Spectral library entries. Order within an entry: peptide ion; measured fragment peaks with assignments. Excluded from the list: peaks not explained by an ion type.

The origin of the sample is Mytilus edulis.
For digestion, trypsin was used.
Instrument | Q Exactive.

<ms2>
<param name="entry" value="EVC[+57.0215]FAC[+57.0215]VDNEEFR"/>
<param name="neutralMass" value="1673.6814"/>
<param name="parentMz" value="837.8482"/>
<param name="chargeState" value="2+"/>
<productMz>120.08 133.04 175.12 201.12 211.11 260.11 280.11 308.11 322.19 371.14 379.14 389.15 451.23 518.20 580.27 677.29 694.31 809.34 908.41 1051.42 1068.44 1139.48 1286.54 1446.58</productMz>
<RelativeIntensity>32 46 21 27 8 4 31 17 19 46 18 20 12 8 6 5 51 47 38 4 100 98 49 28</RelativeIntensity>
<ann>"Imm-F" "Imm-C(cam)" "y1" "a2" "b2-H2O" "internal VC[+57.0215]" "internal C[+57.0215]F-CO" "internal C[+57.0215]F" "y2" "b3-H2O" "internal C[+57.0215]FA" "b3" "y3" "b4-H2O" "y4" "y5-NH3" "y5" "y6" "y7" "y8-NH3" "y8" "y9" "y10" "y11"</ann>
</ms2>
Confidence: 0.99

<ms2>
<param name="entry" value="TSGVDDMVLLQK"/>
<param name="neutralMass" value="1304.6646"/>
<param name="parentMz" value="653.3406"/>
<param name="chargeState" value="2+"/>
<productMz>101.07 129.10 130.09 147.11 161.09 171.08 189.09 228.10 246.11 257.16 258.14 388.25 461.17 501.33 731.44 846.46 961.49 1117.57</productMz>
<RelativeIntensity>29 100 25 37 35 20 30 37 16 13 24 20 18 25 13 14 30 14</RelativeIntensity>
<ann>"Imm-Q" "y1-H2O" "y1-NH3" "y1" "a2" "b2-H2O" "b2" "b3-H2O" "b3" "y2-H2O" "y2-NH3" "y3" "internal VDDM" "y4" "y6" "y7" "y8" "y10"</ann>
</ms2>
Confidence: 0.99